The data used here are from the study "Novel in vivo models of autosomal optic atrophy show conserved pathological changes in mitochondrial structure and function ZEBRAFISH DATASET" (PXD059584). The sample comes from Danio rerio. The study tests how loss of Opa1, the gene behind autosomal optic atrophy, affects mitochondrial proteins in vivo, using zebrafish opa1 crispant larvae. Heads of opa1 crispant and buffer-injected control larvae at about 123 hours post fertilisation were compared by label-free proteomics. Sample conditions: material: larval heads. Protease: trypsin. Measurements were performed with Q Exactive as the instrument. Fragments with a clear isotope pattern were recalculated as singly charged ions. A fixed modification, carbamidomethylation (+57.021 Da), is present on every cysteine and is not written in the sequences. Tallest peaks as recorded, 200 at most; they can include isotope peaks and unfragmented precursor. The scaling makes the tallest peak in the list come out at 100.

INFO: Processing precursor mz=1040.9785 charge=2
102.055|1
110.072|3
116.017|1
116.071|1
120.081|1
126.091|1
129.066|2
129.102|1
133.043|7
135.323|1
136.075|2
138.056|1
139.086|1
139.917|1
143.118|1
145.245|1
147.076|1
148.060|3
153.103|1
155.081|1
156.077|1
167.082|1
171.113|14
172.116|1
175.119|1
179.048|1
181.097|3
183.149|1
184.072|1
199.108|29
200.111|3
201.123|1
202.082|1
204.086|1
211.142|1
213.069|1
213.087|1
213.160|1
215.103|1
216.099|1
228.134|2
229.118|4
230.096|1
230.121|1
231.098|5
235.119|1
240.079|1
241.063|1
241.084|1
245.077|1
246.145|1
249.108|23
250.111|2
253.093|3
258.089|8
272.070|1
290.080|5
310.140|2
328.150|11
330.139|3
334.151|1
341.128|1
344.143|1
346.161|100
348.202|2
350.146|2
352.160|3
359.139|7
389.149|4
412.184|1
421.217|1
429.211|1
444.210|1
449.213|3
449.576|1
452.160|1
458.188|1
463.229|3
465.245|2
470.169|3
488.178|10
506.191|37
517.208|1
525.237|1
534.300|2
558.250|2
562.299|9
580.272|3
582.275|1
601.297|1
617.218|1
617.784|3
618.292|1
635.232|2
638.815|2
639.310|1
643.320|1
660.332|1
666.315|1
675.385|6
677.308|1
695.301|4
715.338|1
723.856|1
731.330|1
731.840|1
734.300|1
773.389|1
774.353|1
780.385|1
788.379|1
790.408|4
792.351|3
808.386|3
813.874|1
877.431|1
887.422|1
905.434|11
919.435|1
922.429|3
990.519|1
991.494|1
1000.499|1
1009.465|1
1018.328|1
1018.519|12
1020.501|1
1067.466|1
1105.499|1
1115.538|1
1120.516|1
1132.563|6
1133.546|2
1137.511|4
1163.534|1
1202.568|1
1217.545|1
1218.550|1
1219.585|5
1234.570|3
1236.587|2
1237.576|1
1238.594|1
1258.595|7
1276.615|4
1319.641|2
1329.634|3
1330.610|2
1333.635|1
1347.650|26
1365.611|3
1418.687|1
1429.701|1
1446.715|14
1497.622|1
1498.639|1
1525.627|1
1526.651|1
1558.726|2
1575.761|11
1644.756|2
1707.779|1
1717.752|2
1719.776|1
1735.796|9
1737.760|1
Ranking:
#1 LPHDVIDDINSGAVECPTE (confidence 0.99)
PTMs: only the fixed ones
Molecular formula: C87H137N23O34S
Calculated mass: 2079.9419 Da
Mass error: +0.3 ppm
Intensity explained: 83%
Backbone bonds with an ion: 17 of 18
Taxon: Danio rerio
Residues the ladder does not order: L1-P2
Assignments:
148.060  y1+
249.108  y2+
346.161  y3+
506.191  y4+
635.232  y5+
734.300  y6+
211.142  b2+
348.202  b3+
463.229  b4+
562.299  b5+
675.385  b6+
790.408  b7+
905.434  b8+
1018.519  b9+
1132.563  b10+
1219.585  b11+
1276.615  b12+
638.815  b12++
1347.650  b13+
1446.715  b14+
1575.761  b15+
788.379  b15++
1735.796  b16+
231.098  y2-H2O+
328.150  y3-H2O+
488.178  y4-H2O+
617.218  y5-H2O+
887.422  b8-H2O+
1000.499  b9-H2O+
1115.538  b10-NH3+
1202.568  b11-NH3+
601.297  b11-H2O++
1258.595  b12-H2O+
1329.634  b13-H2O+
1429.701  b14-NH3+
1558.726  b15-NH3+
183.149  a2+
534.300  a5+
990.519  a9+
129.066  GA internal
143.118  AV-CO internal
171.113  AV internal
181.097  PT-H2O internal
184.072  NS-H2O internal
199.108  PT internal
201.123  ID-CO internal
202.082  NS internal
213.160  VI internal
215.103  DV internal
216.099  SGA internal
228.134  IN internal
229.118  ID internal
230.096  CP-CO internal
235.119  PH internal
253.093  HD internal
258.089  CP internal
272.070  EC-H2O internal
290.080  EC internal
330.139  NSGA internal
341.128  CPT-H2O internal
344.143  IDD internal
350.146  PHD internal
352.160  HDV internal
359.139  CPT internal
389.149  VEC internal
449.213  PHDV internal
458.188  DDIN internal
465.245  HDVI internal
102.055  imm. E
110.072  imm. H
133.043  imm. C(cam)
172.116  AV internal iso1
200.111  PT internal iso1
230.121  ID internal iso1
250.111  y2+ iso1